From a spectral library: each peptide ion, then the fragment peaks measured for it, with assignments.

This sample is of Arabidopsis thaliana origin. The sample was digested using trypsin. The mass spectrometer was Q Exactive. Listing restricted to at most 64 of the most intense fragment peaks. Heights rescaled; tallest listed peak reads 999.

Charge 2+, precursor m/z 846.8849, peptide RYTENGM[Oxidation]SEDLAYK
<peaks>
  mz:129.103, h:234, assignment:y1-H2O
  mz:130.087, h:180, assignment:y1-NH3
  mz:136.076, h:388, assignment:Imm-Y
  mz:143.119, h:73
  mz:147.113, h:334, assignment:y1
  mz:199.072, h:18
  mz:201.125, h:22
  mz:207.114, h:24
  mz:240.172, h:29
  mz:244.093, h:66, assignment:internal EN
  mz:268.165, h:18
  mz:292.168, h:89, assignment:y2-H2O
  mz:300.156, h:28, assignment:internal DLA
  mz:310.136, h:22
  mz:310.177, h:561, assignment:y2
  mz:315.130, h:76
  mz:316.134, h:77
  mz:332.110, h:64, assignment:internal SED
  mz:381.214, h:215, assignment:y3
  mz:426.172, h:19, assignment:b7-NH3^2
  mz:429.212, h:34
  mz:444.173, h:21
  mz:445.177, h:62
  mz:446.182, h:80
  mz:494.299, h:236, assignment:y4
  mz:550.264, h:116, assignment:b4
  mz:550.713, h:21
  mz:568.238, h:75
  mz:579.314, h:29
  mz:582.720, h:26
  mz:585.234, h:29
  mz:586.234, h:88
  mz:591.734, h:33
  mz:600.238, h:111, assignment:b10^2
  mz:609.325, h:66, assignment:y5
  mz:664.307, h:61, assignment:b5
  mz:676.369, h:327
  mz:801.448, h:20
  mz:804.366, h:20, assignment:b7-CH4SO
  mz:805.876, h:23
  mz:806.374, h:109
  mz:814.885, h:999, assignment:parent-CH4SO^2
  mz:838.372, h:83, assignment:parent-NH3^2
  mz:868.355, h:68
  mz:992.467, h:20
  mz:1020.426, h:41
  mz:1084.430, h:28, assignment:b9
  mz:1135.471, h:338, assignment:b10-CH4SO
  mz:1199.471, h:341, assignment:b10
  mz:1201.463, h:73
  mz:1248.539, h:82
  mz:1291.588, h:127
  mz:1302.554, h:19
  mz:1312.547, h:70, assignment:b11
  mz:1319.584, h:261, assignment:b12-CH4SO
  mz:1355.575, h:57, assignment:y12-H2O
  mz:1356.598, h:35
  mz:1383.589, h:237, assignment:b12
  mz:1454.647, h:73
  mz:1482.650, h:99, assignment:b13-CH4SO
  mz:1518.654, h:22, assignment:y13-H2O
  mz:1546.642, h:54, assignment:b13
  mz:1547.634, h:57, assignment:b13 iso1
  mz:1551.404, h:19
</peaks>
Confidence: firm, 99%

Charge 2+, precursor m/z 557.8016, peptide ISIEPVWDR
<peaks>
  mz:120.082, h:102
  mz:129.103, h:100
  mz:130.087, h:66
  mz:136.076, h:40
  mz:143.119, h:21
  mz:147.113, h:92
  mz:159.093, h:42, assignment:Imm-W
  mz:169.134, h:35, assignment:internal PV-CO
  mz:173.130, h:222, assignment:a2
  mz:175.120, h:291, assignment:y1
  mz:183.114, h:34, assignment:b2-H2O
  mz:189.089, h:21
  mz:197.130, h:35, assignment:internal PV
  mz:199.181, h:24
  mz:201.124, h:266, assignment:b2
  mz:215.140, h:131, assignment:internal IE-CO
  mz:243.136, h:39, assignment:internal IE
  mz:296.198, h:161, assignment:b3-H2O
  mz:330.167, h:68, assignment:internal SIE
  mz:333.193, h:85
  mz:336.681, h:163, assignment:y5^2
  mz:343.236, h:33
  mz:432.264, h:25
  mz:459.199, h:34, assignment:y3-NH3
  mz:476.227, h:94, assignment:y3
  mz:575.297, h:41, assignment:y4
  mz:655.325, h:43, assignment:y5-NH3
  mz:672.350, h:999, assignment:y5
  mz:672.480, h:33
  mz:783.379, h:78, assignment:y6-H2O
  mz:801.397, h:291, assignment:y6
  mz:802.388, h:86
  mz:914.481, h:229, assignment:y7
  mz:1001.514, h:351, assignment:y8
</peaks>
Confidence: firm, 99%

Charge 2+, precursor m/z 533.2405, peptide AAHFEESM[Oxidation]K
<peaks>
  mz:129.067, h:255
  mz:129.103, h:725, assignment:y1-H2O
  mz:130.087, h:270, assignment:y1-NH3
  mz:138.067, h:78
  mz:141.103, h:131
  mz:143.083, h:84, assignment:b2
  mz:147.114, h:474, assignment:y1
  mz:169.099, h:109
  mz:171.078, h:122
  mz:175.120, h:232
  mz:181.063, h:98
  mz:188.105, h:87
  mz:199.073, h:115
  mz:201.089, h:120
  mz:209.105, h:164
  mz:216.099, h:281
  mz:230.151, h:131, assignment:y2-CH4SO
  mz:234.147, h:188
  mz:255.147, h:422
  mz:257.140, h:134
  mz:262.132, h:322, assignment:b3-H2O
  mz:272.173, h:127
  mz:280.142, h:770, assignment:b3
  mz:284.127, h:136
  mz:285.135, h:272
  mz:294.151, h:93, assignment:y2
  mz:307.146, h:338
  mz:317.183, h:186, assignment:y3-CH4SO
  mz:381.183, h:131, assignment:y3
  mz:399.219, h:99, assignment:a4
  mz:414.181, h:74, assignment:internal HFE
  mz:418.181, h:107
  mz:421.197, h:130
  mz:424.680, h:280
  mz:427.211, h:149, assignment:b4
  mz:430.203, h:999, assignment:y7-CH4SO^2
  mz:436.190, h:82
  mz:446.224, h:139
  mz:462.203, h:425, assignment:y7^2
  mz:465.723, h:91, assignment:y8-CH4SO^2
  mz:469.257, h:156
  mz:470.215, h:93
  mz:483.724, h:133
  mz:497.724, h:86, assignment:y8^2
  mz:501.241, h:333, assignment:parent-CH4SO^2
  mz:510.232, h:80, assignment:y4
  mz:515.288, h:156
  mz:542.212, h:125
  mz:543.221, h:150, assignment:internal HFEE
  mz:547.223, h:85
  mz:556.256, h:126, assignment:b5
  mz:565.230, h:124
  mz:575.272, h:278, assignment:y5-CH4SO
  mz:639.271, h:193, assignment:y5
  mz:680.260, h:268
  mz:685.301, h:135, assignment:b6
  mz:704.331, h:101
  mz:722.340, h:865, assignment:y6-CH4SO
  mz:751.296, h:303
  mz:754.319, h:132, assignment:b7-H2O
  mz:772.336, h:96, assignment:b7
  mz:786.338, h:382, assignment:y6
  mz:848.351, h:632
  mz:859.397, h:121, assignment:y7-CH4SO
</peaks>
Confidence: firm, 99%

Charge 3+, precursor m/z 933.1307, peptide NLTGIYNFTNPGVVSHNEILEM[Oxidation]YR
<peaks>
  mz:120.082, h:98, assignment:Imm-F
  mz:136.076, h:278, assignment:Imm-Y
  mz:155.118, h:141
  mz:175.120, h:123, assignment:y1
  mz:183.114, h:202
  mz:200.140, h:999, assignment:a2
  mz:211.109, h:157, assignment:b2-NH3
  mz:228.135, h:767, assignment:b2
  mz:254.151, h:229, assignment:internal PGV
  mz:262.120, h:101, assignment:internal NF
  mz:267.146, h:80
  mz:272.161, h:167, assignment:internal LTG
  mz:278.115, h:287, assignment:internal YN
  mz:282.147, h:114
  mz:311.172, h:140, assignment:b3-H2O
  mz:329.184, h:224, assignment:b3
  mz:345.158, h:91
  mz:351.167, h:114
  mz:368.194, h:443, assignment:b4-H2O
  mz:369.185, h:93
  mz:386.205, h:301, assignment:b4
  mz:421.221, h:78, assignment:y3-CH4SO
  mz:425.184, h:87, assignment:internal YNF
  mz:471.295, h:171, assignment:a5
  mz:482.270, h:83, assignment:b5-NH3
  mz:485.220, h:102, assignment:y3
  mz:499.292, h:155, assignment:b5
  mz:532.247, h:82
  mz:550.264, h:94, assignment:y4-CH4SO
  mz:614.259, h:113, assignment:y4
  mz:640.272, h:78
  mz:663.354, h:87, assignment:y5-CH4SO
  mz:727.346, h:131, assignment:y5
  mz:798.417, h:340, assignment:y14-CH4SO^2
  mz:822.405, h:81
  mz:830.417, h:761, assignment:y14^2
  mz:840.429, h:108, assignment:y6
  mz:855.427, h:88
  mz:887.440, h:167, assignment:y15^2
  mz:905.477, h:80, assignment:y7-CH4SO
  mz:905.955, h:92, assignment:b17-H2O^2
  mz:906.461, h:133, assignment:b17-H2O^2 iso1
  mz:937.962, h:199, assignment:y16^2
  mz:979.495, h:81, assignment:y17-CH4SO^2
  mz:1011.494, h:157, assignment:y17^2
  mz:1019.520, h:159, assignment:y8-CH4SO
  mz:1036.514, h:90, assignment:y18-CH4SO^2
  mz:1068.515, h:171, assignment:y18^2
  mz:1083.518, h:205, assignment:y8
  mz:1118.057, h:130, assignment:y19-CH4SO^2
  mz:1141.542, h:109, assignment:y19-NH3^2
  mz:1142.025, h:81
  mz:1150.056, h:223, assignment:y19^2
  mz:1156.572, h:132
  mz:1203.598, h:78
  mz:1220.581, h:156, assignment:y9
  mz:1235.602, h:81, assignment:b11
  mz:1243.614, h:287, assignment:y10-CH4SO
  mz:1307.613, h:413, assignment:y10
  mz:1342.686, h:246, assignment:y11-CH4SO
  mz:1406.677, h:312, assignment:y11
  mz:1498.770, h:81, assignment:y13-CH4SO
  mz:1595.831, h:374, assignment:y14-CH4SO
  mz:1659.828, h:405, assignment:y14
</peaks>
Confidence: firm, 99%

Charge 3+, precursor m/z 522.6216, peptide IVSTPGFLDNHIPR
<peaks>
  mz:120.082, h:292, assignment:Imm-F
  mz:127.087, h:49, assignment:internal PG-CO
  mz:129.103, h:99
  mz:130.087, h:40
  mz:136.076, h:75
  mz:143.082, h:98
  mz:147.113, h:66
  mz:155.082, h:250, assignment:internal PG
  mz:161.093, h:96, assignment:internal ST-CO
  mz:171.078, h:39, assignment:internal ST-H2O
  mz:175.120, h:212, assignment:y1
  mz:177.005, h:79
  mz:185.166, h:935, assignment:a2
  mz:187.109, h:49, assignment:internal VS
  mz:187.145, h:45
  mz:189.088, h:79, assignment:internal ST
  mz:199.181, h:124
  mz:201.124, h:50
  mz:213.161, h:287, assignment:b2
  mz:215.140, h:38
  mz:216.100, h:47
  mz:219.150, h:42
  mz:227.176, h:41
  mz:235.118, h:35
  mz:244.167, h:79
  mz:255.146, h:42, assignment:y2-NH3
  mz:263.140, h:36
  mz:270.146, h:36
  mz:272.173, h:679, assignment:y2
  mz:274.154, h:39
  mz:282.183, h:57, assignment:b3-H2O
  mz:301.060, h:35
  mz:302.151, h:231, assignment:internal PGF
  mz:385.257, h:173, assignment:y3
  mz:387.240, h:55
  mz:389.213, h:35
  mz:415.238, h:36, assignment:internal PGFL
  mz:432.740, h:56, assignment:y7^2
  mz:441.219, h:48
  mz:506.275, h:115, assignment:y8^2
  mz:530.263, h:109, assignment:internal PGFLD
  mz:534.785, h:147, assignment:y9^2
  mz:574.308, h:44, assignment:y10-H2O^2
  mz:574.801, h:136, assignment:y10-NH3^2
  mz:575.288, h:45
  mz:583.312, h:999, assignment:y10^2
  mz:604.309, h:40
  mz:633.835, h:52, assignment:y11^2
  mz:636.361, h:375, assignment:y5
  mz:647.330, h:51
  mz:659.348, h:40
  mz:751.388, h:362, assignment:y6
  mz:753.379, h:69
  mz:781.368, h:138
  mz:786.450, h:49
  mz:797.395, h:40
  mz:818.440, h:148
  mz:864.474, h:325, assignment:y7
  mz:866.466, h:63
  mz:881.447, h:71
  mz:894.450, h:130
  mz:1011.541, h:146, assignment:y8
  mz:1068.563, h:286, assignment:y9
  mz:1165.618, h:320, assignment:y10
</peaks>
Confidence: firm, 99%